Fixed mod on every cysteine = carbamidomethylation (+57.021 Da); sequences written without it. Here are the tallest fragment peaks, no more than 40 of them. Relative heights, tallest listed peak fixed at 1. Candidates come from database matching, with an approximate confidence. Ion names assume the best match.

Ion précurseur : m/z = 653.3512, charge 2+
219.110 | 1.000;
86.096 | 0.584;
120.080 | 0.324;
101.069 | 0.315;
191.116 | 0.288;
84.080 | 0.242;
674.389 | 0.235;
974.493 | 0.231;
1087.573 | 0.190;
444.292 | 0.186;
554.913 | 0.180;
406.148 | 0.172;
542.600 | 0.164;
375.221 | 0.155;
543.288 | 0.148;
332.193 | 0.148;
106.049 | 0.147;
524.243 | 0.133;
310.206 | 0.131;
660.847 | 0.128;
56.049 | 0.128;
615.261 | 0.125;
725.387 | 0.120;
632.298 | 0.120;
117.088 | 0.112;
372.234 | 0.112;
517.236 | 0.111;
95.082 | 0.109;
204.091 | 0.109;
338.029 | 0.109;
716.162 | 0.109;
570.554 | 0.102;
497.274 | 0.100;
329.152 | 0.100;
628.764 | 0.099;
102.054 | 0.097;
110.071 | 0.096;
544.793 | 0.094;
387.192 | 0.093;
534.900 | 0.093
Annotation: immonium K-NH3 (84.080) | immonium L/I (86.096) | immonium E (102.054) | immonium F (120.080) | a(2) (191.116) | b(2) (219.110) | b(3) (332.193) | y(3) (375.221) | b(6)-NH3 (615.261) | b(6) (632.298) | y(5) (674.389) | y(8) (974.493) | y(9) (1087.573)
Putative peptide: FALDNAWIVEK (0.90)
Elemental formula: C62H92N14O17; Explained intensity: 52%; Backbone bonds with an ion: 4 of 10; Protein: alpha-D-xyloside xylohydrolase (L484_014667, W9SB70); Protein positions: 846-856; Stretches of unproven order: F1-A2, D4-A6, W7-I8, V9-K11

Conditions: The sample was obtained from Morus alba. Sample details: material: suspension culture cells; extract: total protein, phenol extraction, tryptic digest. The digest was prepared with trypsin. Peptides were fragmented with CID and the spectra were recorded on 6550 iFunnel Q-TOF LC/MS.